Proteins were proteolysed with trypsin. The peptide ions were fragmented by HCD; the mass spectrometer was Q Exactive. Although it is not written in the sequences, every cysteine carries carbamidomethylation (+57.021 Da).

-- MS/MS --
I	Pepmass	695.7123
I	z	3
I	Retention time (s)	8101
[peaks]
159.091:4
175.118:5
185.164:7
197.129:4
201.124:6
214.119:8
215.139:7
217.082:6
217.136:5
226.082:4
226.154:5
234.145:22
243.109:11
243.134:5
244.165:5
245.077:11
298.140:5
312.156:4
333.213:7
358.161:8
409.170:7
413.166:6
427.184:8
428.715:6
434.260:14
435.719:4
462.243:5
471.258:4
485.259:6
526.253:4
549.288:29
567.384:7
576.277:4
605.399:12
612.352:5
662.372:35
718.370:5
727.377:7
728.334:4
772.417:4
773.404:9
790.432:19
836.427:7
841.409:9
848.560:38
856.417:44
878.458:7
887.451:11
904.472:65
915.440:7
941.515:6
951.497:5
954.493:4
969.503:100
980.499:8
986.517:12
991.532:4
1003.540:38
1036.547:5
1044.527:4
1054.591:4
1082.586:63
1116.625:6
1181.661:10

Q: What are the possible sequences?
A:
1. KPTWVDELIVNQIDTVSK | 0.99

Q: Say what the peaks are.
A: 234.15 y2, 333.21 y3, 434.26 y4, 549.29 y5, 662.37 y6, 790.43 y7, 904.47 y8, 1003.54 y9, 1116.63 y10, 226.15 b2, 612.35 b5, 727.38 b6, 856.42 b7, 428.72 b7 2+, 969.50 b8, 485.26 b8 2+, 1082.59 b9, 1181.66 b10, 772.42 y7-H2O, 773.40 y7-NH3, 887.45 y8-NH3, 986.52 y9-NH3, 951.50 b8-H2O, 1054.59 a9, 201.12 internal TV, 214.12 internal VN, 215.14 internal EL-CO, 217.08 internal DT, 243.11 internal NQ, 243.13 internal EL, 245.08 internal DE, 358.16 internal DEL, 159.09 imm. W

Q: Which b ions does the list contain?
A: b2, b5, b6, b7, b8, b9 and b10.

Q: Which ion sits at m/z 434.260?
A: The peak at m/z 434.260 is the ion y4, which here means the last 4 residues (TVSK), charge 1+.

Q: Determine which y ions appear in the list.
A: y2, y3, y4, y5, y6, y7, y8, y9 and y10.

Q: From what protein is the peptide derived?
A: Hydrogenase large subunit (mbhL1, O66895), residues 449 to 466.